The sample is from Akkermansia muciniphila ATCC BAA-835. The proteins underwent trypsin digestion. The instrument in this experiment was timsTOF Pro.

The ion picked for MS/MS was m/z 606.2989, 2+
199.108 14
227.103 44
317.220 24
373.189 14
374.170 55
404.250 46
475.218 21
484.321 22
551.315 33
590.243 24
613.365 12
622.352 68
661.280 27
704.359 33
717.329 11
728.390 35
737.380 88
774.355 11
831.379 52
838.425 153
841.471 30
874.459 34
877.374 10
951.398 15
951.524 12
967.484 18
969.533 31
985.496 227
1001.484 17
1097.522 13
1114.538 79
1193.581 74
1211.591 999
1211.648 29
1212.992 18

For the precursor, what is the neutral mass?
Mass (neutral) 1210.583 Da, computed as (m/z − 1.00728) × 2.

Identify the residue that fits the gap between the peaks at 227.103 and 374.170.
It works out to 147.067, which fits phenylalanine (F) (residue mass 147.068).

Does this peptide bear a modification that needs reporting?
Yes, list deamidation on N5.

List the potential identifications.
PEFTN(+0.98)AFSGLK (confident, 99%)

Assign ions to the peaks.
1211.591 [p], 985.496 [y9], 838.425 [y8], 737.380 [y7], 1114.538 [y10], 622.352 [y6], 374.170 [b3], 404.250 [y4], 227.103 [b2], 551.315 [y5], 661.280 [b6], 590.243 [b5], 317.220 [y3], 475.218 [b4], 967.484 [y9-H2O], 199.108 [a2], 1097.522 [y10-NH3], 877.374 [b8-H2O]

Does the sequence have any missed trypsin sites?
No, none.

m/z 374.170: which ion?
That's b3 at m/z 374.170, in other words the first 3 residues (PEF), charge 1+.

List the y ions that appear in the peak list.
y3, y4, y5, y6, y7, y8, y9 and y10.